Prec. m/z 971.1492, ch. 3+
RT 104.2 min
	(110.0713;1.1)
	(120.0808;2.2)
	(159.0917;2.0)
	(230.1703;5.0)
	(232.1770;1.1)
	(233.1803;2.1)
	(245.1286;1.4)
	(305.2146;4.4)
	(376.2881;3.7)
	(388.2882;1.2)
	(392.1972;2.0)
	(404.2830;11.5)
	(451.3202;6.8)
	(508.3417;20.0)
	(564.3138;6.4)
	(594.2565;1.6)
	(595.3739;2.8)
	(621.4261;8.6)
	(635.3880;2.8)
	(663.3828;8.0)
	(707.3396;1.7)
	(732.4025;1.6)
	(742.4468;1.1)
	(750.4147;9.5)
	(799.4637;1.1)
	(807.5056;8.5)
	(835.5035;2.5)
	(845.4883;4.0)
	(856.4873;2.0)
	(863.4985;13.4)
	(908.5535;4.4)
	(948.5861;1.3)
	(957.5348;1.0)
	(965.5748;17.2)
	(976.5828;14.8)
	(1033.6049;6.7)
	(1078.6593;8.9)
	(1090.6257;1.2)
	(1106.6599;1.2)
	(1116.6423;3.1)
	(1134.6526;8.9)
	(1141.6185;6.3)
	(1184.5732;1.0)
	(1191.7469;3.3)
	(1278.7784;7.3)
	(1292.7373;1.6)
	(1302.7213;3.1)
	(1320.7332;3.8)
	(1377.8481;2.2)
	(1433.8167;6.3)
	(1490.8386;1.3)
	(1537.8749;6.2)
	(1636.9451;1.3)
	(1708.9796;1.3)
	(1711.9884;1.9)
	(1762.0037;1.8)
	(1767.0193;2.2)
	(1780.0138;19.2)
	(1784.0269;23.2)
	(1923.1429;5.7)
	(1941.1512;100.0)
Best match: SDPFFILPSFQSESSTPSTGGFSGK(+304.21) [probable]
Modified residues: a TMTpro tag on K25
Chemical formula: C126[13C]7H196N28[15N]2O43
Calculated monoisotopic mass: 2910.4248 Da
Explained intensity: 13%
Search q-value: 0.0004
Matched peaks: imm. F at 120.0808, intact tag at 305.2146, y1 at 451.3202, y2 at 508.3417, b5 at 594.2565, y3 at 595.3739, b6 at 707.3396, y4 at 742.4468, y5 at 799.4637, y6 at 856.4873, y7 at 957.5348, y9 at 1141.6185

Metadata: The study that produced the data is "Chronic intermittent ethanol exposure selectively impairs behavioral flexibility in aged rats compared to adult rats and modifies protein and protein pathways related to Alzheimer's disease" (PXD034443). Organism(s): Rattus norvegicus. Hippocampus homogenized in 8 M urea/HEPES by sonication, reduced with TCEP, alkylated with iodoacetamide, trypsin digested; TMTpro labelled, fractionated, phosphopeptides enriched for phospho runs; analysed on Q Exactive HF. Experimental condition: material: hippocampus; time: young adult (8 weeks old at start); tmt mix: ethanol gavage and water gavage rats; fraction: 4. Enzyme: trypsin. MS/MS acquired on Q Exactive HF.